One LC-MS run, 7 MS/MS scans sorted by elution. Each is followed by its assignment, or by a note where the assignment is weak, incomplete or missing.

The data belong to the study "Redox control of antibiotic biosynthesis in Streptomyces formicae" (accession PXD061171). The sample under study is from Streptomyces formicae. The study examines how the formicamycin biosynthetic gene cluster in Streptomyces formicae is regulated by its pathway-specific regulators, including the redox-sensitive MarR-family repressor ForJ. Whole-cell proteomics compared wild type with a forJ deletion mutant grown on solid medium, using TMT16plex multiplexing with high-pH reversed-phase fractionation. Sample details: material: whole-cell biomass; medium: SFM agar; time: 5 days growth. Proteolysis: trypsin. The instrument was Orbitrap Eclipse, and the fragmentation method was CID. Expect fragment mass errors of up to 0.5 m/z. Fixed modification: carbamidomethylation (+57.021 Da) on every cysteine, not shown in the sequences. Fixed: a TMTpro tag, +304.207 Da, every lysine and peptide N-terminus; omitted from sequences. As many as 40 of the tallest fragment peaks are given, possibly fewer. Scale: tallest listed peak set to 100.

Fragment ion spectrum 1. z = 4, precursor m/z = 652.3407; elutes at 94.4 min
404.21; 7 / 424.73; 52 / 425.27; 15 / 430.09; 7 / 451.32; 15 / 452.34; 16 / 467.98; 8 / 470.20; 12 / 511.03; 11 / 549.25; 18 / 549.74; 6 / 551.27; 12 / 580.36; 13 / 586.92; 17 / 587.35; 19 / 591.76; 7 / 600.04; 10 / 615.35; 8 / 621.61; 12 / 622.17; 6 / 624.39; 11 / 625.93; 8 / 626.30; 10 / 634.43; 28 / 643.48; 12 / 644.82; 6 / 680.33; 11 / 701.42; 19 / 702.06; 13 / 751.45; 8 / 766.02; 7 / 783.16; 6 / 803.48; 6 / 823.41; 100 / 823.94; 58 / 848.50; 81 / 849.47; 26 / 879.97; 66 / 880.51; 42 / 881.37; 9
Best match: HVDLGIGYELEDLPAEFTQR
Probability: 99%
Also possible: nothing close
Mods: only the fixed ones; Calculated monoisotopic mass: 2605.3349 Da; Error: -0.5 ppm; Protein's organism: Streptomyces formicae
Fragment assignments:
404.21; 7 = y3 / 424.73; 52 = y7^2 / 425.27; 15 = ? / 430.09; 7 = ? / 451.32; 15 = ? / 452.34; 16 = ? / 467.98; 8 = ? / 470.20; 12 = b6^2 / 511.03; 11 = ? / 549.25; 18 = ? / 549.74; 6 = ? / 551.27; 12 = y4 / 580.36; 13 = b8^2 / 586.92; 17 = ? / 587.35; 19 = ? / 591.76; 7 = ? / 600.04; 10 = ? / 615.35; 8 = ? / 621.61; 12 = ? / 622.17; 6 = ? / 624.39; 11 = ? / 625.93; 8 = ? / 626.30; 10 = ? / 634.43; 28 = ? / 643.48; 12 = ? / 644.82; 6 = b9^2 / 680.33; 11 = y5 / 701.42; 19 = b10^2 / 702.06; 13 = ? / 751.45; 8 = y6 / 766.02; 7 = b11^2 / 783.16; 6 = ? / 803.48; 6 = ? / 823.41; 100 = b12^2 / 823.94; 58 = ? / 848.50; 81 = y7 / 849.47; 26 = y7 isotope / 879.97; 66 = b13^2 / 880.51; 42 = ? / 881.37; 9 = ?

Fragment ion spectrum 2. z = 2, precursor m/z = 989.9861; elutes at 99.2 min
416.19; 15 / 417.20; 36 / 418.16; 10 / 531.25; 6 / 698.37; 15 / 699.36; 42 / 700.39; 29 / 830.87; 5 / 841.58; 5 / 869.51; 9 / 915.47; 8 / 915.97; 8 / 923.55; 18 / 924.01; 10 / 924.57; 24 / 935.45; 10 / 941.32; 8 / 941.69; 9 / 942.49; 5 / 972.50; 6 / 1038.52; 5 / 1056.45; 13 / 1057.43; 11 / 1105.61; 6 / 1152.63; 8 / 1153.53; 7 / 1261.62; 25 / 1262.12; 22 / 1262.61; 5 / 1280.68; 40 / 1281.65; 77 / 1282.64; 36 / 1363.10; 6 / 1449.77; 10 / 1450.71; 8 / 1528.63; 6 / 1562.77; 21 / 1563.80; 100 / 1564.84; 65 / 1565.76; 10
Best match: FWTAIN(+0.98)DQPANPWN
Probability: 60%
Also possible: FWTAINDQPAN(+0.98)PWN (confidence 25%)
Protein's organism: Streptomyces formicae
Fragment assignments, taking the likeliest candidate:
416.19; 15 = y3 / 417.20; 36 = ? / 418.16; 10 = ? / 531.25; 6 = ? / 698.37; 15 = y6 / 699.36; 42 = ? / 700.39; 29 = ? / 830.87; 5 = ? / 841.58; 5 = ? / 869.51; 9 = ? / 915.47; 8 = ? / 915.97; 8 = ? / 923.55; 18 = b5 / 924.01; 10 = ? / 924.57; 24 = ? / 935.45; 10 = ? / 941.32; 8 = y8 / 941.69; 9 = ? / 942.49; 5 = ? / 972.50; 6 = ? / 1038.52; 5 = ? / 1056.45; 13 = y9 / 1057.43; 11 = y9 isotope / 1105.61; 6 = ? / 1152.63; 8 = ? / 1153.53; 7 = ? / 1261.62; 25 = ? / 1262.12; 22 = ? / 1262.61; 5 = ? / 1280.68; 40 = ? / 1281.65; 77 = b8 / 1282.64; 36 = b8 isotope / 1363.10; 6 = ? / 1449.77; 10 = b10 / 1450.71; 8 = b10 isotope / 1528.63; 6 = ? / 1562.77; 21 = ? / 1563.80; 100 = b11 / 1564.84; 65 = b11 isotope / 1565.76; 10 = ?

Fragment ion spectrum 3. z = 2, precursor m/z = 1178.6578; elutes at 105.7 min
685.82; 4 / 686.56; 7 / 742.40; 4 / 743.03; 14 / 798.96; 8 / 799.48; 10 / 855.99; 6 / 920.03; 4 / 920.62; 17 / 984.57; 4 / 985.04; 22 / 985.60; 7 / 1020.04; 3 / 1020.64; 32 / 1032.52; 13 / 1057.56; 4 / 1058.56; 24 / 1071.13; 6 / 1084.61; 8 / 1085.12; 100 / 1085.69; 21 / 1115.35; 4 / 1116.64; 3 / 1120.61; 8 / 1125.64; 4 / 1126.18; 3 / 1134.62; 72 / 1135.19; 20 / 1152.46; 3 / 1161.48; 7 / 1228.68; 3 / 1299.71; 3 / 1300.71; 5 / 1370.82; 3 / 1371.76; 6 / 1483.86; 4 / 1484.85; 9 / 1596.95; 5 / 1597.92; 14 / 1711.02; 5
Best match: RPQNSVELAALILEEAEVA
Probability: 99%
Also possible: nothing close
Mods: only the fixed ones; Calculated monoisotopic mass: 2355.2970 Da; Error: +1.7 ppm; Protein's organism: Streptomyces formicae
Fragment assignments:
685.82; 4 = ? / 686.56; 7 = b3 / 742.40; 4 = ? / 743.03; 14 = ? / 798.96; 8 = b12^2 / 799.48; 10 = ? / 855.99; 6 = ? / 920.03; 4 = ? / 920.62; 17 = ? / 984.57; 4 = ? / 985.04; 22 = b15^2 / 985.60; 7 = ? / 1020.04; 3 = ? / 1020.64; 32 = ? / 1032.52; 13 = ? / 1057.56; 4 = y10 / 1058.56; 24 = ? / 1071.13; 6 = ? / 1084.61; 8 = b17^2 / 1085.12; 100 = ? / 1085.69; 21 = ? / 1115.35; 4 = ? / 1116.64; 3 = ? / 1120.61; 8 = ? / 1125.64; 4 = ? / 1126.18; 3 = ? / 1134.62; 72 = b18^2 / 1135.19; 20 = ? / 1152.46; 3 = ? / 1161.48; 7 = ? / 1228.68; 3 = b8 / 1299.71; 3 = b9 / 1300.71; 5 = ? / 1370.82; 3 = ? / 1371.76; 6 = ? / 1483.86; 4 = b11 / 1484.85; 9 = ? / 1596.95; 5 = b12 / 1597.92; 14 = ? / 1711.02; 5 = ?

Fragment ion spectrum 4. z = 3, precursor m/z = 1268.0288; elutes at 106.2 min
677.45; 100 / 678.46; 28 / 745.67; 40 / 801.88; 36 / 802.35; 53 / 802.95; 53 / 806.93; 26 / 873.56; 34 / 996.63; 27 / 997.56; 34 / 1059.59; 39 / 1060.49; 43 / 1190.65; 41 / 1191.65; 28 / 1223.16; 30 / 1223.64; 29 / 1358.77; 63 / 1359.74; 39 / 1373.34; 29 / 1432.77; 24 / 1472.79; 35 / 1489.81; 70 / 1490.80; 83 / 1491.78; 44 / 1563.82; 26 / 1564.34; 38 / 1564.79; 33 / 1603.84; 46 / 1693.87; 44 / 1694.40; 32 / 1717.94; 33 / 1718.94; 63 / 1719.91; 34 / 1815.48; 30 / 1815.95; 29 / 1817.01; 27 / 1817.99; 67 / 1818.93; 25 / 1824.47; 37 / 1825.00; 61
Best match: ITSAPVADALDLTGVASVVDIGGGQGHLVH(+15.99)TLLER
Probability: 30%
Also possible: ITSAPVADALDLTGVASVVDIGGGQGH(+15.99)LVHTLLER (confidence 5%)
Fragment assignments, taking the likeliest candidate:
677.45; 100 = b4 / 678.46; 28 = b4 isotope / 745.67; 40 = ? / 801.88; 36 = ? / 802.35; 53 = ? / 802.95; 53 = ? / 806.93; 26 = ? / 873.56; 34 = b6 / 996.63; 27 = y8 / 997.56; 34 = ? / 1059.59; 39 = b8 / 1060.49; 43 = ? / 1190.65; 41 = y10 / 1191.65; 28 = y10 isotope / 1223.16; 30 = y24^2 / 1223.64; 29 = ? / 1358.77; 63 = b11 / 1359.74; 39 = b11 isotope / 1373.34; 29 = ? / 1432.77; 24 = y13 / 1472.79; 35 = y14-NH3 / 1489.81; 70 = y14 / 1490.80; 83 = ? / 1491.78; 44 = ? / 1563.82; 26 = y31^2 / 1564.34; 38 = ? / 1564.79; 33 = ? / 1603.84; 46 = ? / 1693.87; 44 = b32^2 / 1694.40; 32 = ? / 1717.94; 33 = y16 / 1718.94; 63 = ? / 1719.91; 34 = ? / 1815.48; 30 = ? / 1815.95; 29 = ? / 1817.01; 27 = ? / 1817.99; 67 = ? / 1818.93; 25 = ? / 1824.47; 37 = ? / 1825.00; 61 = ?

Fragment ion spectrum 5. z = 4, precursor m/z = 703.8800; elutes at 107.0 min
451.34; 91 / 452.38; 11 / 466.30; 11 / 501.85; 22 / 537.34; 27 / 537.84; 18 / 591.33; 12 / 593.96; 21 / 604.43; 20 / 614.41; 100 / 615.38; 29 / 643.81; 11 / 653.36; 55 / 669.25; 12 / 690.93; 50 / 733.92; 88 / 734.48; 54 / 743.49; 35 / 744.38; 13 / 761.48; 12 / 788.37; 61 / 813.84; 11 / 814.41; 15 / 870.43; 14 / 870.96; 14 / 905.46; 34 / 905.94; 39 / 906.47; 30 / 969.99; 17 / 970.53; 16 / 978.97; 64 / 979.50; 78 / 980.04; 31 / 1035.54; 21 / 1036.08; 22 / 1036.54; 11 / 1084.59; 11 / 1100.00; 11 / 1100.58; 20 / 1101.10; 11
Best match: NALSALGAALNVSDDAFLEYK with a sodium ion in place of a proton (+21.982 Da); the site is not settled
Probability: 90%
Also possible: nothing close
Protein's organism: Streptomyces formicae
Fragment assignments:
451.34; 91 = y1 / 452.38; 11 = y1 isotope / 466.30; 11 = ? / 501.85; 22 = ? / 537.34; 27 = ? / 537.84; 18 = ? / 591.33; 12 = ? / 593.96; 21 = b10^2 / 604.43; 20 = ? / 614.41; 100 = y2 / 615.38; 29 = y2 isotope / 643.81; 11 = ? / 653.36; 55 = ? / 669.25; 12 = ? / 690.93; 50 = ? / 733.92; 88 = ? / 734.48; 54 = ? / 743.49; 35 = y3 / 744.38; 13 = y3 isotope / 761.48; 12 = b5 / 788.37; 61 = ? / 813.84; 11 = y11^2 / 814.41; 15 = ? / 870.43; 14 = y12^2 or b15^2 / 870.96; 14 = ? / 905.46; 34 = b16^2 / 905.94; 39 = ? / 906.47; 30 = ? / 969.99; 17 = y15^2 or b17-H2O^2 / 970.53; 16 = ? / 978.97; 64 = ? / 979.50; 78 = b17^2 / 980.04; 31 = ? / 1035.54; 21 = b18^2 / 1036.08; 22 = ? / 1036.54; 11 = ? / 1084.59; 11 = ? / 1100.00; 11 = b19^2 / 1100.58; 20 = ? / 1101.10; 11 = ?

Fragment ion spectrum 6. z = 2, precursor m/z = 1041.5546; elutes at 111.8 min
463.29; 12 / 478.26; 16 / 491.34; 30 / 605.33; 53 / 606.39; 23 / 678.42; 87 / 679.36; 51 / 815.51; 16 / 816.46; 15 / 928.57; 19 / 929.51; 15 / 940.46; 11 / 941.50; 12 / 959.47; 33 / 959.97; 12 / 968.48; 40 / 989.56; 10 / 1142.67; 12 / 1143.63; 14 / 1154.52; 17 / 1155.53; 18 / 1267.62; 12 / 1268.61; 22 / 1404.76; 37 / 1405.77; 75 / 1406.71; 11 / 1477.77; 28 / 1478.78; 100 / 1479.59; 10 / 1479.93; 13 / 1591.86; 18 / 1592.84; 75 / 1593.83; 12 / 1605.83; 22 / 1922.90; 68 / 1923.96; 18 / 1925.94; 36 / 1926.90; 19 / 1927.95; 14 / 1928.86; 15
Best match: WNPILDVFDAEGVRF
Probability: 99%
Also possible: nothing close
Mods: only the fixed ones; Calculated monoisotopic mass: 2081.0907 Da; Error: +1.9 ppm
Fragment assignments:
463.29; 12 = a1 / 478.26; 16 = y4 / 491.34; 30 = b1 / 605.33; 53 = b2 / 606.39; 23 = b2 isotope / 678.42; 87 = y6 / 679.36; 51 = ? / 815.51; 16 = b4 / 816.46; 15 = ? / 928.57; 19 = b5 / 929.51; 15 = ? / 940.46; 11 = y8 / 941.50; 12 = ? / 959.47; 33 = b14^2 / 959.97; 12 = ? / 968.48; 40 = ? / 989.56; 10 = ? / 1142.67; 12 = b7 / 1143.63; 14 = ? / 1154.52; 17 = y10 / 1155.53; 18 = ? / 1267.62; 12 = y11 / 1268.61; 22 = ? / 1404.76; 37 = b9 / 1405.77; 75 = ? / 1406.71; 11 = ? / 1477.77; 28 = y13 / 1478.78; 100 = ? / 1479.59; 10 = ? / 1479.93; 13 = ? / 1591.86; 18 = y14 / 1592.84; 75 = ? / 1593.83; 12 = ? / 1605.83; 22 = ? / 1922.90; 68 = ? / 1923.96; 18 = ? / 1925.94; 36 = ? / 1926.90; 19 = ? / 1927.95; 14 = ? / 1928.86; 15 = ?

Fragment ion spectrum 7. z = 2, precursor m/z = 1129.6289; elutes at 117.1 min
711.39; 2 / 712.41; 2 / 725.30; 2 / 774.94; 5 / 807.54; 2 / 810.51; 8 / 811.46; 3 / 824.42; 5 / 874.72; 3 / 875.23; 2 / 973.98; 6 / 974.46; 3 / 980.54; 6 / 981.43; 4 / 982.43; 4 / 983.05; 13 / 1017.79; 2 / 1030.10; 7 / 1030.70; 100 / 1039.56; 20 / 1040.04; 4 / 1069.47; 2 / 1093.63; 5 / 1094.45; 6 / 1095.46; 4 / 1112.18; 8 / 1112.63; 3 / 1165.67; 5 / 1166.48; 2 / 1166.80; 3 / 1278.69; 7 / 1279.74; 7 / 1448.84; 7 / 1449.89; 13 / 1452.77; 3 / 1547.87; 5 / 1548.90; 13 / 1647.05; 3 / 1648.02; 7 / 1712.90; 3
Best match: LEFLGDSVLGLVVTDTLY
Probability: 90%
Also possible: nothing close
Mods: only the fixed ones; Calculated monoisotopic mass: 2257.2418 Da; Error: +0.6 ppm; Protein's organism: Streptomyces formicae
Fragment assignments:
711.39; 2 = y6 / 712.41; 2 = ? / 725.30; 2 = ? / 774.94; 5 = ? / 807.54; 2 = b4 / 810.51; 8 = y7 / 811.46; 3 = y7 isotope / 824.42; 5 = ? / 874.72; 3 = ? / 875.23; 2 = ? / 973.98; 6 = ? / 974.46; 3 = ? / 980.54; 6 = y9 / 981.43; 4 = y9 isotope / 982.43; 4 = ? / 983.05; 13 = ? / 1017.79; 2 = ? / 1030.10; 7 = ? / 1030.70; 100 = ? / 1039.56; 20 = ? / 1040.04; 4 = ? / 1069.47; 2 = ? / 1093.63; 5 = y10 / 1094.45; 6 = ? / 1095.46; 4 = ? / 1112.18; 8 = ? / 1112.63; 3 = ? / 1165.67; 5 = b8 / 1166.48; 2 = b8 isotope / 1166.80; 3 = ? / 1278.69; 7 = b9 / 1279.74; 7 = ? / 1448.84; 7 = b11 / 1449.89; 13 = ? / 1452.77; 3 = ? / 1547.87; 5 = b12 / 1548.90; 13 = ? / 1647.05; 3 = b13 / 1648.02; 7 = ? / 1712.90; 3 = ?